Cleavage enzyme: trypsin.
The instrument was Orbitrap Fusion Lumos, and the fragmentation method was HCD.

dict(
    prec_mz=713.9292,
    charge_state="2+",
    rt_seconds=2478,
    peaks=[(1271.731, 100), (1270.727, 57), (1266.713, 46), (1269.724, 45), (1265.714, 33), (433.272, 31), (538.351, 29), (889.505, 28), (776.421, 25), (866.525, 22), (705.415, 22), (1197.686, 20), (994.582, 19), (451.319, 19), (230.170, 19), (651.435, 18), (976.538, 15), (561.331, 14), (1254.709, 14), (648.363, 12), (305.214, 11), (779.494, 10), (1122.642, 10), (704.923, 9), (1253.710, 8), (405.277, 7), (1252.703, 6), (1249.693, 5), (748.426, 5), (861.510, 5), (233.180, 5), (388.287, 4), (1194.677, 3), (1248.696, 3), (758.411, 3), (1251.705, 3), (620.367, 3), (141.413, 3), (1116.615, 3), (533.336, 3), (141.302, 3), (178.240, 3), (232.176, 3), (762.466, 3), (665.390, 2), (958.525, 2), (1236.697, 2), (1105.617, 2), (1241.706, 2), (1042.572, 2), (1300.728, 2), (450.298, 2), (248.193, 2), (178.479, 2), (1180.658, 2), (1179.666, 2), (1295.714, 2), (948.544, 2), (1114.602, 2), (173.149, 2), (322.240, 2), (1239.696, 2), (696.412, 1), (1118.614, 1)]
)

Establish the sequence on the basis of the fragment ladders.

Precursor: m/z 713.9292; charge: 2+; neutral mass: 1425.844 Da.

Reading from the C-terminal end, the y series starts at water plus a proton (19.018):
y1 451.319: +432.301 = K(+304.21)
y2 538.351: +87.032 = S
y3 651.435: +113.084 = L/I
y4 779.494: +128.059 = Q
y5 866.525: +87.031 = S
y6 994.582: +128.057 = Q
From the last y ion to the intact peptide (MH+): 432.27 = Q with the terminal +304.21

b series (read from the N-terminus; start 1.007, a proton):
b1 433.272: +432.265 = Q with the terminal +304.21
b2 561.331: +128.059 = Q
b3 648.363: +87.032 = S
b4 776.421: +128.058 = Q
b5 889.505: +113.084 = L/I
b6 976.538: +87.033 = S
How far from the last b ion to MH+ minus water? 432.30 = K(+304.21)

Calculated mass 1425.844 Da; matched peptide (tmtpro)-QQSQLSK(tmtpro). These steps cannot tell L from I.

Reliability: 99%
Peak annotations:
| m/z | ion |
|---|---|
| 451.319 | y(1)+ |
| 538.351 | y(2)+ |
| 651.435 | y(3)+ |
| 779.494 | y(4)+ |
| 866.525 | y(5)+ |
| 994.582 | y(6)+ |
| 433.272 | b(1)+ |
| 561.331 | b(2)+ |
| 648.363 | b(3)+ |
| 776.421 | b(4)+ |
| 889.505 | b(5)+ |
| 976.538 | b(6)+ |
| 762.466 | y(4)-NH3+ |
| 758.411 | b(4)-H2O+ |
| 958.525 | b(6)-H2O+ |
| 405.277 | a(1)+ |
| 533.336 | a(2)+ |
| 620.367 | a(3)+ |
| 748.426 | a(4)+ |
| 861.510 | a(5)+ |
| 948.544 | a(6)+ |
| 704.923 | precursor-H2O++ |
| 705.415 | precursor-NH3++ |
| 305.214 | whole tag |